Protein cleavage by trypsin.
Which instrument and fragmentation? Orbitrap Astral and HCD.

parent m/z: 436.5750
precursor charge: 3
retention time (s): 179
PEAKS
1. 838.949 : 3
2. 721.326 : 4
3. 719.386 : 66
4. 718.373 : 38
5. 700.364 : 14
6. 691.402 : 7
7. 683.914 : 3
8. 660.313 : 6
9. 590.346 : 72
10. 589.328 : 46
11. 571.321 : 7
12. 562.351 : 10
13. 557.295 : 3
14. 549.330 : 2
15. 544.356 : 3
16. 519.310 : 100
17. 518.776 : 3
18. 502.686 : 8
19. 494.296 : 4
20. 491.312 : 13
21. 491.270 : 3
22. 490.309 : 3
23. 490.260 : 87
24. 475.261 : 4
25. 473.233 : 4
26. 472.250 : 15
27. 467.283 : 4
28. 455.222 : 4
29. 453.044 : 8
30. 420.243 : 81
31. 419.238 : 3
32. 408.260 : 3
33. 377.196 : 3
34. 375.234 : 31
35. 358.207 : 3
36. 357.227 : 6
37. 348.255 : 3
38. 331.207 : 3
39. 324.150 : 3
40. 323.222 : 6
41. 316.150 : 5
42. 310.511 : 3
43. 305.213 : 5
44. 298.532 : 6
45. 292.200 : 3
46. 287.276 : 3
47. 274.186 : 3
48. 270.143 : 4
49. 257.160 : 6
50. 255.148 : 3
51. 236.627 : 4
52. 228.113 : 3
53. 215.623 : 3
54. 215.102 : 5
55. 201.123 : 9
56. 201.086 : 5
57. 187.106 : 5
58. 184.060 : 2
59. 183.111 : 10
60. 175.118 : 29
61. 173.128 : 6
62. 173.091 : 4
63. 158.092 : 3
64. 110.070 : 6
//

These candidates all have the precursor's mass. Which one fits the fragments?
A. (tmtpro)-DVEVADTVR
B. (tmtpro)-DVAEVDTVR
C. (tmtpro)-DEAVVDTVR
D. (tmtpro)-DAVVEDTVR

Pick B, (tmtpro)-DVAEVDTVR. b and y ions matched: 6 for A, 10 for B, 7 for C and 8 for D.

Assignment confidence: 99%
Assignments:
158.092 → y1-NH3
173.091 → internal AE-CO
173.128 → internal TV-CO
175.118 → y1
183.111 → internal TV-H2O
187.106 → internal VD-CO
201.086 → internal AE
201.123 → internal TV
215.102 → internal VD
236.627 → y4-H2O 2+
257.160 → y2-NH3
274.186 → y2
305.213 → intact tag
316.150 → internal VDT
357.227 → y3-H2O
358.207 → y3-NH3
375.234 → y3
420.243 → b1
472.250 → y4-H2O
473.233 → y4-NH3
490.260 → y4
491.312 → a2
519.310 → b2
562.351 → a3
571.321 → y5-H2O
589.328 → y5
590.346 → b3
700.364 → y6-H2O
718.373 → y6
719.386 → b4